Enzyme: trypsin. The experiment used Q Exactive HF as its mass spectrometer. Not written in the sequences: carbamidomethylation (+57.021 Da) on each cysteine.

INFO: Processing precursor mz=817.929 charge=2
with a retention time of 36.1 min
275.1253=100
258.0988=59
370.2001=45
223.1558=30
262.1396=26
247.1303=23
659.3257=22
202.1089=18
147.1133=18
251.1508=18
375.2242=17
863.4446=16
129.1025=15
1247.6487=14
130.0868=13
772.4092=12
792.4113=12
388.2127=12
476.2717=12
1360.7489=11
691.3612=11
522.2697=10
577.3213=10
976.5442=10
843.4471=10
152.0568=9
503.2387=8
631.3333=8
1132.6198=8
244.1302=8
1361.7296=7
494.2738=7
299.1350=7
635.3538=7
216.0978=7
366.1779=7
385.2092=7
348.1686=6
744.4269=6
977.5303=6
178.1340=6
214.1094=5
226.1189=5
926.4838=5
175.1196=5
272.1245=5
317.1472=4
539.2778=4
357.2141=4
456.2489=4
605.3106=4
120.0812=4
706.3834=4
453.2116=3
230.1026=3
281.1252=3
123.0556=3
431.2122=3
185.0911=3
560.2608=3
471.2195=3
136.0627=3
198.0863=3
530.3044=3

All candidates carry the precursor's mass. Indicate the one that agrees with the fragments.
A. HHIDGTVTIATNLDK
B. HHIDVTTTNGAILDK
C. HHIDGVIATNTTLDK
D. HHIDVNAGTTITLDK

C - HHIDGVIATNTTLDK. Matched b and y ions stand at 11 for A, 9 for B, 19 for C and 10 for D.

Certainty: 99%
Ions assigned: 275.13 = b2 | 370.20 = b3-18 | 223.16 = int HI-28 | 262.14 = y2 | 247.13 = a2 | 659.33 = b6 | 147.11 = y1 | 251.15 = int HI | 375.22 = y3 | 863.44 = y8 | 129.10 = y1-18 | 1247.65 = y12 | 130.09 = y1-17 | 772.41 = b7 | 792.41 = y7 | 388.21 = b3 | 476.27 = y4 | 1360.75 = y13 | 691.36 = y6 | 577.32 = y5 | 976.54 = y9 | 843.45 = b8 | 503.24 = b4 | 631.33 = a6 | 1132.62 = y11 | 244.13 = y2-18 | 299.14 = int TNT-18 | 216.10 = int TN | 366.18 = int HID | 385.21 = int IDGV | 926.48 = b9-18 | 272.12 = int DGV | 317.15 = int TNT | 357.21 = y3-18 | 431.21 = int TTLD | 560.26 = b5 | 198.09 = int TN-18